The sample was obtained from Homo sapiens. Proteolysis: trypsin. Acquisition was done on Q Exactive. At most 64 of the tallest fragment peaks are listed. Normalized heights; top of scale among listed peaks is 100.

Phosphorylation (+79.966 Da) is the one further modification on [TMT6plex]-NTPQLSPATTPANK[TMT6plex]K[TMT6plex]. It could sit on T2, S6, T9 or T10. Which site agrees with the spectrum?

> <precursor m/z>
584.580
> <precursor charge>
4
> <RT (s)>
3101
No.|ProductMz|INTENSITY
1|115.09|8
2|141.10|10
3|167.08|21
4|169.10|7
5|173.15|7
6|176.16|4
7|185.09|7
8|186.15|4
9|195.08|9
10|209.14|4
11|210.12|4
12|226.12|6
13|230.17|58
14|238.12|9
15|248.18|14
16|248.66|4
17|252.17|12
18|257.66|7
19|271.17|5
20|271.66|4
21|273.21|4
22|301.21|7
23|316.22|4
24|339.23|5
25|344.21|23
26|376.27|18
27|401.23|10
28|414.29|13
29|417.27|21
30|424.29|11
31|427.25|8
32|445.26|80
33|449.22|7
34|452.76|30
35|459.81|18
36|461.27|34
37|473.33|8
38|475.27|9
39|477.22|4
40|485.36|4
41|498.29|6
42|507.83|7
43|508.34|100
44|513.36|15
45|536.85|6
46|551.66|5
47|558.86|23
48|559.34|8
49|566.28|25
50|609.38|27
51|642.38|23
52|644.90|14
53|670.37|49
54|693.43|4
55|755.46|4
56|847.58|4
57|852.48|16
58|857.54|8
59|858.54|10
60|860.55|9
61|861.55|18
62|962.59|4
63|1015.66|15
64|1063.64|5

The answer is S6, corresponding to [TMT6plex]-NTPQLS[Phospho]PATTPANK[TMT6plex]K[TMT6plex]. Ion evidence (y7++ at 609.38, y8++ at 644.90 and y9++ at 693.43) fits S6, not T9. Putting the modification on S6 matches b2+ at 445.26 and b4+ at 670.37; putting it on T2 does not. Placement on S6 fits y6++ at 558.86, y7++ at 609.38 and y8++ at 644.90; placement on T10 does not.

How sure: 99%
Labelled peaks:
508.34 y5++
445.26 b2+
230.17 tag ion
670.37 b4+
609.38 y7++
558.86 y6++
642.38 a4+
344.21 b1+
417.27 a2+
459.81 y4++
376.27 y1+
852.48 b6-H3PO4+
1015.66 y5+
644.90 y8++
424.29 y3++
141.10 PA-CO internal
427.25 b2-H2O+
169.10 PA internal
226.12 PQ internal
339.23 y5+++
316.22 a1+
693.43 y9++
847.58 y3+